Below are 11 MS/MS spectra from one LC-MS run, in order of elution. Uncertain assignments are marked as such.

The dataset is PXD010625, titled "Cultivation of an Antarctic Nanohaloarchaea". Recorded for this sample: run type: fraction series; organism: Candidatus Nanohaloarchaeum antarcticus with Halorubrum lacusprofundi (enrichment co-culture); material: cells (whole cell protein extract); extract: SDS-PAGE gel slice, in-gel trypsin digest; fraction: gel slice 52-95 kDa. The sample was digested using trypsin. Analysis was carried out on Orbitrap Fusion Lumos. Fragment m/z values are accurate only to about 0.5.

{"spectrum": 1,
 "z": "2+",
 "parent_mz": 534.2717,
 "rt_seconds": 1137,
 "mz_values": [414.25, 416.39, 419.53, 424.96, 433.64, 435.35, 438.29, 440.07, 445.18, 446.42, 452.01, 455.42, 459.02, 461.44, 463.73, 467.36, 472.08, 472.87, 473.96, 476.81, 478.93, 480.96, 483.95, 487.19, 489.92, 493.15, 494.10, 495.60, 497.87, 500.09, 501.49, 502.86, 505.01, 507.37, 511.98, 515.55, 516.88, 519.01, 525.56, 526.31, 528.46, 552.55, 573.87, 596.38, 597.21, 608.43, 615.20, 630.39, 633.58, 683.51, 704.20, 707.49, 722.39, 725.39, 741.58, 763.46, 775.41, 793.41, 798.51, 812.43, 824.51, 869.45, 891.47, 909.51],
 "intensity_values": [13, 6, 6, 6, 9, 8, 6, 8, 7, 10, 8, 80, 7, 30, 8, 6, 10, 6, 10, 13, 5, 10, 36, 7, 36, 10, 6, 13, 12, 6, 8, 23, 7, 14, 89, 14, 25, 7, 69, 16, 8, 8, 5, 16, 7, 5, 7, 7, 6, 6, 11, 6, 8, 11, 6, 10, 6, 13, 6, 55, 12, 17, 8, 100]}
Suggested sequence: [Carbamidomethyl]-TPSESYAKK [70%]; alternatively other [30%]
Interpreted peaks: 455.42 [y(8)++]; 472.08 [b(4)]; 525.56 [prec-H2O++]; 596.38 [y(5)]; 597.21 [y(5) M+1]; 707.49 [y(6)-H2O]; 722.39 [b(6)]; 725.39 [y(6)]; 775.41 [b(7)-H2O]; 793.41 [b(7)]; 812.43 [y(7)]; 891.47 [y(8)-H2O]; 909.51 [y(8)]

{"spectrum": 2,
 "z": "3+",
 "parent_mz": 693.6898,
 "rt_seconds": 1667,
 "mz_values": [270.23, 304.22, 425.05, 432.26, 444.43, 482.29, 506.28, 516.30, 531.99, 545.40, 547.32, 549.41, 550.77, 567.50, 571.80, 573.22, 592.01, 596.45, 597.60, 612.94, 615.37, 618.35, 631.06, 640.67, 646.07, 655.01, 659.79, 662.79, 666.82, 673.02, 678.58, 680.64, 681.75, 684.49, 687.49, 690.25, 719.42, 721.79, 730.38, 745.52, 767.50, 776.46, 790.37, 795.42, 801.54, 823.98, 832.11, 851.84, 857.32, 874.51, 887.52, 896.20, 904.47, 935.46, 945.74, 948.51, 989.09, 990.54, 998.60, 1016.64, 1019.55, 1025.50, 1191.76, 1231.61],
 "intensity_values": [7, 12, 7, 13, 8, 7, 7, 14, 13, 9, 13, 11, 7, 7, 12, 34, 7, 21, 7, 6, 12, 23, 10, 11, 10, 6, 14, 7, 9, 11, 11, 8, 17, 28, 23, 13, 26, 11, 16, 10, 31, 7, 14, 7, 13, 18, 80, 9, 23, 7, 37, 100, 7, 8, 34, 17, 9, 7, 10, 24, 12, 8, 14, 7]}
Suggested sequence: TSVKEFRVDEPATADSLGR picked at isotope +1 [99%]
Interpreted peaks: 270.23 [b(3)-H2O]; 432.26 [y(4)]; 444.43 [y(9)++]; 531.99 [b(9)++]; 545.40 [b(5)]; 547.32 [y(5)]; 596.45 [b(10)++]; 618.35 [y(6)]; 659.79 [y(18)+++]; 680.64 [b(12)++]; 687.49 [prec-H2O+++]; 719.42 [y(7)]; 767.50 [y(14)++]; 790.37 [y(8)]; 823.98 [b(15)++]; 832.11 [y(15)++]; 887.52 [y(9)]; 896.20 [y(16)++]; 945.74 [y(17)++]; 989.09 [y(18)++]; 1016.64 [y(10)]; 1191.76 [b(10)]

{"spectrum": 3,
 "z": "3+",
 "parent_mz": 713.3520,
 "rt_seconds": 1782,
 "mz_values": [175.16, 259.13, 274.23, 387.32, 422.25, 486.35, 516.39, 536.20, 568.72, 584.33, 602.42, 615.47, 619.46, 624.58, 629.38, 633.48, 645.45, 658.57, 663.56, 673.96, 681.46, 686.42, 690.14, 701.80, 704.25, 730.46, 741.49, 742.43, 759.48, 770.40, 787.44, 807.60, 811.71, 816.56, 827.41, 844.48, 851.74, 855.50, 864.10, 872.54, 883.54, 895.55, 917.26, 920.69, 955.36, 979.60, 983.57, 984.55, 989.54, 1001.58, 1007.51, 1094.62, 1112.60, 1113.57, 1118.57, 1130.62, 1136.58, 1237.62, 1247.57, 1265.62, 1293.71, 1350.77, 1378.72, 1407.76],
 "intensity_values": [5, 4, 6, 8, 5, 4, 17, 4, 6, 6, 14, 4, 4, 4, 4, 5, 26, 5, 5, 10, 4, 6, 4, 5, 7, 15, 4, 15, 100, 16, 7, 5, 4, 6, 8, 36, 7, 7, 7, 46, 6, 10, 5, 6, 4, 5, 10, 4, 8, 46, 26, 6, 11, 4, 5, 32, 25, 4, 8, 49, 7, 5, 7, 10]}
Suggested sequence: KTGESVQGGYEEINEEIVR picked at isotope +1 [99%]
Interpreted peaks: 175.16 [y(1)]; 274.23 [y(2)]; 387.32 [y(3)]; 486.35 [b(5)-NH3]; 516.39 [y(4)]; 568.72 [b(11)++]; 584.33 [b(6)-H2O]; 602.42 [b(6)]; 633.48 [b(12)++]; 645.45 [y(5)]; 730.46 [b(7)]; 741.49 [y(6)-H2O]; 742.43 [y(6)-NH3]; 759.48 [y(6)]; 770.40 [b(8)-NH3]; 787.44 [b(8)]; 827.41 [b(9)-NH3]; 844.48 [b(9)]; 855.50 [y(7)-NH3]; 872.54 [y(7)]; 983.57 [y(8)-H2O]; 989.54 [b(10)-H2O]; 1001.58 [y(8)]; 1007.51 [b(10)]; 1112.60 [y(9)-H2O]; 1118.57 [b(11)-H2O]; 1130.62 [y(9)]; 1136.58 [b(11)]; 1247.57 [b(12)-H2O]; 1265.62 [b(12)]; 1293.71 [y(10)]; 1350.77 [y(11)]; 1378.72 [b(13)]; 1407.76 [y(12)]

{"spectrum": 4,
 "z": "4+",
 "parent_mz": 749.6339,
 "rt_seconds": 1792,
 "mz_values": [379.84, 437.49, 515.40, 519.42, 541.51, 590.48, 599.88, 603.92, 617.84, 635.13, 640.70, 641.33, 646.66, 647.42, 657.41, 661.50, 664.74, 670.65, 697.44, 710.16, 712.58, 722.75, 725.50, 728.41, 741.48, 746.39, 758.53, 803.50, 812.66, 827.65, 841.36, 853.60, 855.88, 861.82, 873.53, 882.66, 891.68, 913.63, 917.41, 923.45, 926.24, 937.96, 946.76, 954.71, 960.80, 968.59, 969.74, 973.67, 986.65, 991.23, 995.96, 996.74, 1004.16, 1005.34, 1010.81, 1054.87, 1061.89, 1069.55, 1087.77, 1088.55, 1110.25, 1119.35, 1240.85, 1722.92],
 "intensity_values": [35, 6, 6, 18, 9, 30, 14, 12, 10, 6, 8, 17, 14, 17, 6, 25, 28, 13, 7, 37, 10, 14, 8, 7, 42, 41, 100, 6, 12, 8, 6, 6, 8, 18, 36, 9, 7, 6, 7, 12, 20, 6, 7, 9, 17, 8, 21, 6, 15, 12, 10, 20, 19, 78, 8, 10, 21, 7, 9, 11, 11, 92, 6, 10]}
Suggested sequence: KVTGEPLSTHVSRDDVESALDPAASVASR picked at isotope +1 [99%]
Interpreted peaks: 379.84 [y(8)++]; 437.49 [y(9)++]; 515.40 [b(5)]; 519.42 [y(5)]; 590.48 [y(6)]; 617.84 [b(17)+++]; 661.50 [y(7)]; 670.65 [b(19)+++]; 725.50 [b(7)]; 741.48 [y(8)-NH3]; 758.53 [y(8)]; 827.65 [y(24)+++]; 861.82 [b(16)++]; 873.53 [y(9)]; 913.63 [b(9)]; 923.45 [y(18)++ or y(27)+++]; 926.24 [b(17)++]; 960.80 [b(18)-H2O++]; 968.59 [y(10)-H2O]; 969.74 [b(18)++]; 986.65 [y(10)]; 1005.34 [b(19)++]; 1061.89 [b(20)++]; 1110.25 [b(21)-H2O++]; 1119.35 [b(21)++]; 1240.85 [y(24)++]

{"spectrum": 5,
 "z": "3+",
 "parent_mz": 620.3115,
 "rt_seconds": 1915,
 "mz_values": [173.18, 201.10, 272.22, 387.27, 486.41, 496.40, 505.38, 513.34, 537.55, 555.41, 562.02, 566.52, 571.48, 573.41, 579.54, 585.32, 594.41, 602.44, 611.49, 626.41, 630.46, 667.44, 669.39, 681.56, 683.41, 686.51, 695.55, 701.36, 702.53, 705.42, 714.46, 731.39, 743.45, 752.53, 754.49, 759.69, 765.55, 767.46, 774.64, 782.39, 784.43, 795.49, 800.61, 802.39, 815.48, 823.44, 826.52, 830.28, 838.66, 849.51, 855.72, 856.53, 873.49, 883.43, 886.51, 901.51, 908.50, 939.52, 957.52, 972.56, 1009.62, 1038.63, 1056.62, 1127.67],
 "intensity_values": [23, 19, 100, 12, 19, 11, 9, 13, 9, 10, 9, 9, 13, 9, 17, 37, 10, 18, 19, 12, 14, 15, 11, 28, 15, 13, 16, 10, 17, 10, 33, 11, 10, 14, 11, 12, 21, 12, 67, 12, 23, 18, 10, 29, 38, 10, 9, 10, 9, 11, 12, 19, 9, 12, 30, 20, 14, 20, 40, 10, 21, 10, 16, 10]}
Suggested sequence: SLADADGTAVAATEVVDPR picked at isotope +1 [99%]
Interpreted peaks: 173.18 [a(2)]; 201.10 [b(2)]; 272.22 [y(2) or b(3)]; 387.27 [y(3) or b(4)]; 486.41 [y(4)]; 513.34 [b(12)-H2O++]; 585.32 [y(5)]; 630.46 [b(7)]; 714.46 [y(6)]; 731.39 [b(8)]; 784.43 [b(9)-H2O]; 802.39 [b(9)]; 815.48 [y(7)]; 883.43 [b(10)-H2O]; 886.51 [y(8)]; 901.51 [b(10)]; 957.52 [y(9)]; 972.56 [b(11)]; 1056.62 [y(10)]; 1127.67 [y(11)]

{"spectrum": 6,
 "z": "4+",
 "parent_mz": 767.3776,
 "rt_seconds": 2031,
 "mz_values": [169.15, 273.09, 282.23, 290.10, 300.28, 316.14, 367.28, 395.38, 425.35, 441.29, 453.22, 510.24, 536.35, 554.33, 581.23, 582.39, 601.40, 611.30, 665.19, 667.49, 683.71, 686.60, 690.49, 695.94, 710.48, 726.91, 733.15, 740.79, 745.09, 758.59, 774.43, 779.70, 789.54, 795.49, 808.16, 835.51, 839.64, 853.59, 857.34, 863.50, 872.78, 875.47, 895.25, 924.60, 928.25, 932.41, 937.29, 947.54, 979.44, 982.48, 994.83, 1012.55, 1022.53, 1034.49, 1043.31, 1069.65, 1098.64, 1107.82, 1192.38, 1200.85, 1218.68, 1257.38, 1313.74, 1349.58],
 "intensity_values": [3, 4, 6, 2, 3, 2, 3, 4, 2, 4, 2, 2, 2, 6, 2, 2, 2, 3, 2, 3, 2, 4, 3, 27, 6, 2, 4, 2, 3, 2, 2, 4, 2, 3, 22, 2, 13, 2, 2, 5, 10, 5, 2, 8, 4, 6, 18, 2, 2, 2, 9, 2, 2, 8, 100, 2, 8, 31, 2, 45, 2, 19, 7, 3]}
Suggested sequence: SGQPAIIWEPDEEGGE[Methyl]NRVITYGELHR [45%]; alternatively SGQPAIIWEPDEEGGENR[Methyl]VITYGELHR [35%]; alternatively other [20%]
The peaks do not settle the modification site.
Interpreted peaks for the leading candidate: 273.09 [b(3)]; 441.29 [b(5)]; 611.30 [y(5)]; 667.49 [b(7)]; 695.94 [y(18)+++]; 726.91 [b(13)++]; 774.43 [y(6)]; 779.70 [y(13)++]; 808.16 [y(14)++]; 863.50 [y(15)-H2O++]; 872.78 [y(15)++]; 875.47 [y(7)]; 937.29 [y(16)++]; 982.48 [b(9)]; 994.83 [y(17)++]; 1043.31 [y(18)++]; 1098.64 [y(19)-H2O++]; 1107.82 [y(19)++]; 1200.85 [y(20)++]; 1257.38 [y(21)++ or b(23)++]; 1313.74 [y(22)++]

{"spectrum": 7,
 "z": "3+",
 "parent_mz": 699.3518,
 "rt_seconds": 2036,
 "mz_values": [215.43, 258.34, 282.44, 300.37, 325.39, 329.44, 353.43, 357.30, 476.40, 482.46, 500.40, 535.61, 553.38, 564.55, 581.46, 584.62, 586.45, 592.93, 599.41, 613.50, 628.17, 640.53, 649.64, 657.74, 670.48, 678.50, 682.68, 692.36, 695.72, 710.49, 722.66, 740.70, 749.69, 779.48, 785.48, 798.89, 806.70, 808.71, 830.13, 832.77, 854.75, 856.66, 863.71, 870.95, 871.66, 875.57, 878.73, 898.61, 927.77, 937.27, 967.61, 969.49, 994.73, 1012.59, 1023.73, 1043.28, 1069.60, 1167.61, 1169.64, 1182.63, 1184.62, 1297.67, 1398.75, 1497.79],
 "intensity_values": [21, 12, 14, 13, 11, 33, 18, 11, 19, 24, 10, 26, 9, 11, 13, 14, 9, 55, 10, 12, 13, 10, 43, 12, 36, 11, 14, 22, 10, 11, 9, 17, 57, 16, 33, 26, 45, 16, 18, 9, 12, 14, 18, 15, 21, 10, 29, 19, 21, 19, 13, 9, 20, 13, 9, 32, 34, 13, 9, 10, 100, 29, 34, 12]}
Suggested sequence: ELGAEVVTLN[Deamidated]GNIDGHFPGR [95%]
Interpreted peaks: 300.37 [b(3) or b(6)++]; 329.44 [y(3)]; 357.30 [y(10)+++]; 476.40 [y(4)]; 500.40 [b(5)]; 535.61 [y(10)++]; 581.46 [b(6)-H2O]; 592.93 [y(11)++]; 599.41 [b(6)]; 613.50 [y(5)]; 640.53 [y(12)-H2O++]; 649.64 [y(12)++]; 670.48 [y(6)]; 749.69 [y(14)++]; 785.48 [y(7)]; 798.89 [y(15)++]; 863.71 [y(16)++]; 875.57 [b(17)-H2O++]; 898.61 [y(8)]; 927.77 [y(18)++]; 1012.59 [y(9)]; 1069.60 [y(10)]; 1167.61 [y(11)-NH3]; 1184.62 [y(11)]; 1297.67 [y(12)]; 1398.75 [y(13)]; 1497.79 [y(14)]

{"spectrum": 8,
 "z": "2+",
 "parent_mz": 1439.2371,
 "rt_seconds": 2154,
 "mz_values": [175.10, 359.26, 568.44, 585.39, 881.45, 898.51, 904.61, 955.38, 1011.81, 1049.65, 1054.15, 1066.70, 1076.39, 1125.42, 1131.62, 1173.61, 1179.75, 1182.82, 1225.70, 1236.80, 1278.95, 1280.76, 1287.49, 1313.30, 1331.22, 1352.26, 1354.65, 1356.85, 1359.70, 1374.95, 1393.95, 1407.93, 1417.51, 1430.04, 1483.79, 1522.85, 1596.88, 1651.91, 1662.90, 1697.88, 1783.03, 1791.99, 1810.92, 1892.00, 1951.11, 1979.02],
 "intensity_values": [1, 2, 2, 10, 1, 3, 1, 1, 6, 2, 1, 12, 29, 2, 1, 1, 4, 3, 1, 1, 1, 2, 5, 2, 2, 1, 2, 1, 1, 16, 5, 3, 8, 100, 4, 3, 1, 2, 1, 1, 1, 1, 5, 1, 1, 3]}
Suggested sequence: ESSPLPDELTREELTLPAPSEPEIAR picked at isotope +1 [99%]
Interpreted peaks: 359.26 [y(3)]; 585.39 [y(5)]; 898.51 [y(8)]; 1011.81 [y(18)++]; 1049.65 [y(10)-NH3]; 1066.70 [y(10)]; 1076.39 [y(19)++]; 1179.75 [y(11)]; 1225.70 [b(11)]; 1280.76 [y(12)]; 1287.49 [y(23)++]; 1354.65 [b(12)]; 1393.95 [y(13)]; 1430.04 [prec-H2O++]; 1483.79 [b(13)]; 1522.85 [y(14)]; 1596.88 [b(14)]; 1651.91 [y(15)]; 1697.88 [b(15)]; 1810.92 [b(16)]; 1979.02 [b(18)]

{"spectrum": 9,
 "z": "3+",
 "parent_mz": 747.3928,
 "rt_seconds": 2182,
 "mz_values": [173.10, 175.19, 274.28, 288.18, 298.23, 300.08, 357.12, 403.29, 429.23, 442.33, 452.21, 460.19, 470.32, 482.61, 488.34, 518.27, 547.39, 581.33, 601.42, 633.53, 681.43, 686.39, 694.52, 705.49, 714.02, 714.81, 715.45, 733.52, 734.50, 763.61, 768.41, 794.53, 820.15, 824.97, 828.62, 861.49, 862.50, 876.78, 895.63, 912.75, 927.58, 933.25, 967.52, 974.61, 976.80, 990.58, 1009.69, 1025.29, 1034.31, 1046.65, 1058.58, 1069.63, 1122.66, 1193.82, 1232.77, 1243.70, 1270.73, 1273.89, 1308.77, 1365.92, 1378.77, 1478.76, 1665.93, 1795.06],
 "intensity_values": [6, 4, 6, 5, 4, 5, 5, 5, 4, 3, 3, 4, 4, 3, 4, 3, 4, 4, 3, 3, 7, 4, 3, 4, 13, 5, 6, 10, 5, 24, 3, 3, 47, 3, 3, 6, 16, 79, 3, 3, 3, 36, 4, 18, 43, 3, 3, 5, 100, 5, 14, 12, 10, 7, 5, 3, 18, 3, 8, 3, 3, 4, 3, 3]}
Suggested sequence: TADSLLLVRPDYTIYDEVR picked at isotope +1 [99%]
Interpreted peaks: 173.10 [b(2)]; 175.19 [y(1)]; 274.28 [y(2)]; 288.18 [b(3)]; 357.12 [b(4)-H2O]; 403.29 [y(3)]; 470.32 [b(5)-H2O]; 488.34 [b(5)]; 518.27 [y(4)]; 601.42 [b(6)]; 681.43 [y(5)]; 714.02 [y(11)++]; 763.61 [y(12)++]; 794.53 [y(6)]; 820.15 [y(13)++]; 861.49 [b(15)++]; 876.78 [y(14)++]; 895.63 [y(7)]; 933.25 [y(15)++]; 974.61 [b(17)-H2O++]; 976.80 [y(16)++]; 1034.31 [y(17)++]; 1058.58 [y(8)]; 1069.63 [y(18)++]; 1270.73 [y(10)]

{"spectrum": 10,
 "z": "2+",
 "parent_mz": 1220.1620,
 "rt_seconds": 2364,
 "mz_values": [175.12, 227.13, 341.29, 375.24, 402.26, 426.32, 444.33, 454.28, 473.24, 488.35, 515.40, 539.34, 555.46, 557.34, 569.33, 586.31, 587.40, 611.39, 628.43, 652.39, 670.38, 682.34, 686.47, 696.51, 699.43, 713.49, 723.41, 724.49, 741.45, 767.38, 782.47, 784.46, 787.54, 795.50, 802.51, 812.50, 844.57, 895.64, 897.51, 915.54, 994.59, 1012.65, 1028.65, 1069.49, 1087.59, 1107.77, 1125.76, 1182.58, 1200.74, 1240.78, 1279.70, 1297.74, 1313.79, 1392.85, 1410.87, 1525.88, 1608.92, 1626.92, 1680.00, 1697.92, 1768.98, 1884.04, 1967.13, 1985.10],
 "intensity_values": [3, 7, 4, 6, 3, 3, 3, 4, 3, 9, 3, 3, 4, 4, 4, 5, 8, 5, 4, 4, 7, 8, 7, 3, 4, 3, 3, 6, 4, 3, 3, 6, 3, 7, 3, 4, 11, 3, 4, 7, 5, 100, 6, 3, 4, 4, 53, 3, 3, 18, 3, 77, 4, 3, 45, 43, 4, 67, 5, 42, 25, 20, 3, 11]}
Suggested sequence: ILLNTDAATDLGDLPAGTVVLAER picked at isotope +1 [99%]
Interpreted peaks: 175.12 [y(1)]; 227.13 [b(2)]; 375.24 [y(3)]; 426.32 [a(4)]; 454.28 [b(4)]; 488.35 [y(4)]; 555.46 [b(5)]; 569.33 [y(5)-H2O]; 587.40 [y(5)]; 652.39 [b(6)-H2O]; 670.38 [b(6)]; 686.47 [y(6)]; 713.49 [a(7)]; 723.41 [b(7)-H2O]; 724.49 [b(7)-NH3]; 741.45 [b(7)]; 784.46 [a(8)]; 787.54 [y(7)]; 795.50 [b(8)-NH3]; 812.50 [b(8)]; 844.57 [y(8)]; 895.64 [b(9)-H2O]; 897.51 [y(9)-H2O]; 915.54 [y(9)]; 994.59 [y(10)-H2O]; 1012.65 [y(10)]; 1028.65 [b(10)]; 1107.77 [y(11)-H2O]; 1125.76 [y(11)]; 1240.78 [y(12)]; 1279.70 [y(13)-H2O]; 1297.74 [y(13)]; 1313.79 [b(13)]; 1392.85 [y(14)-H2O]; 1410.87 [y(14)]; 1525.88 [y(15)]; 1608.92 [y(16)-H2O]; 1626.92 [y(16)]; 1680.00 [y(17)-H2O]; 1697.92 [y(17)]; 1768.98 [y(18)]; 1884.04 [y(19)]; 1967.13 [y(20)-H2O]; 1985.10 [y(20)]

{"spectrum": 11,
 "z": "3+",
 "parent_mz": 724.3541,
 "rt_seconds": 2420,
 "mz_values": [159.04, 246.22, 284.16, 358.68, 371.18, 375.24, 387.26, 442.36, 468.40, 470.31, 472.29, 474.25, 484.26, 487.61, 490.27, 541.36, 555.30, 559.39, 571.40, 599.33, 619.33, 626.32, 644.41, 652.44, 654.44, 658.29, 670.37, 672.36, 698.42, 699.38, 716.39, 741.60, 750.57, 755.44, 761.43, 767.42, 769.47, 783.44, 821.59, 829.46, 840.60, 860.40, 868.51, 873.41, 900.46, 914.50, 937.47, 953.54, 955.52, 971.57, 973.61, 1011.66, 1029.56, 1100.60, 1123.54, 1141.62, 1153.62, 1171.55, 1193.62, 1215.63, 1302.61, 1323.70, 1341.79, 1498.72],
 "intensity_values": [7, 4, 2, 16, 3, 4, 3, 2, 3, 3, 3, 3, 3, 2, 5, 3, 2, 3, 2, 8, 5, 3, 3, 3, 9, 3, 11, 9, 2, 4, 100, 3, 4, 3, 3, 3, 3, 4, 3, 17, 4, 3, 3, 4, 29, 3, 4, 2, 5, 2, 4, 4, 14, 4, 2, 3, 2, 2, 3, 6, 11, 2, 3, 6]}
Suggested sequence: AVWDSLPVSWEALPEDEAR picked at isotope +1 [99%]
Interpreted peaks: 159.04 [imm(W)]; 246.22 [y(2)]; 358.68 [y(6)++]; 375.24 [y(3)]; 490.27 [y(4)]; 541.36 [b(5)-H2O]; 559.39 [b(5)]; 571.40 [b(10)++]; 619.33 [y(5)]; 644.41 [a(6)]; 654.44 [b(6)-H2O]; 672.36 [b(6)]; 698.42 [y(6)-H2O]; 699.38 [y(6)-NH3]; 716.39 [y(6)]; 767.42 [b(14)-H2O++]; 769.47 [b(7)]; 829.46 [y(7)]; 868.51 [b(8)]; 900.46 [y(8)]; 937.47 [b(9)-H2O]; 955.52 [b(9)]; 1029.56 [y(9)]; 1141.62 [b(10)]; 1215.63 [y(10)]; 1302.61 [y(11)]; 1323.70 [b(12)-H2O]; 1341.79 [b(12)]; 1498.72 [y(13)]